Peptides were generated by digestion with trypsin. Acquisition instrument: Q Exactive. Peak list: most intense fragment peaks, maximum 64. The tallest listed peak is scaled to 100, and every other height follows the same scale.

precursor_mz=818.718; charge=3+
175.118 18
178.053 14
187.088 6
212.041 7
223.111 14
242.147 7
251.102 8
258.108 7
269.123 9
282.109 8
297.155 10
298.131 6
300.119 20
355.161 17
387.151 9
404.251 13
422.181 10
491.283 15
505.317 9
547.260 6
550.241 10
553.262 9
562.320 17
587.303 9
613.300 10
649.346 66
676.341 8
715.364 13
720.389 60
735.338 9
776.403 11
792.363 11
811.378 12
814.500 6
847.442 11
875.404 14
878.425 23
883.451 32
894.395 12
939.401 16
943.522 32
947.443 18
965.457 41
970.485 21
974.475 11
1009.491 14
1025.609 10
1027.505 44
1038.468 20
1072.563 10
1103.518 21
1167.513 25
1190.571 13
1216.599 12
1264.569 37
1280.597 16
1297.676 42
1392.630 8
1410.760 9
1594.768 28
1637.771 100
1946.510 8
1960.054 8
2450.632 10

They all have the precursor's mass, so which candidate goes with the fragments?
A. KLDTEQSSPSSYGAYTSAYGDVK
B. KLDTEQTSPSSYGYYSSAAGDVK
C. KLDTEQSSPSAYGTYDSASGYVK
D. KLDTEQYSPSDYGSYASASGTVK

Final answer: D, KLDTEQYSPSDYGSYASASGTVK.

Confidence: 99%
Fragment matches: y7 (649.346), y8 (720.389), y11 (1027.505), b8 (965.457), b11 (1264.569), y9 (883.451), b7 (878.425), y10 (970.485), internal PSD (300.119), b8-H2O (947.443), y6 (562.320), y5 (491.283), y11-H2O (1009.491), y12 (1190.571), y4 (404.251), b6 (715.364), b16-H2O++ (894.395), internal SPSD (387.151), b5 (587.303), internal PSD-H2O (282.109), internal YS (251.102), y14 (1392.630), internal EQ (258.108)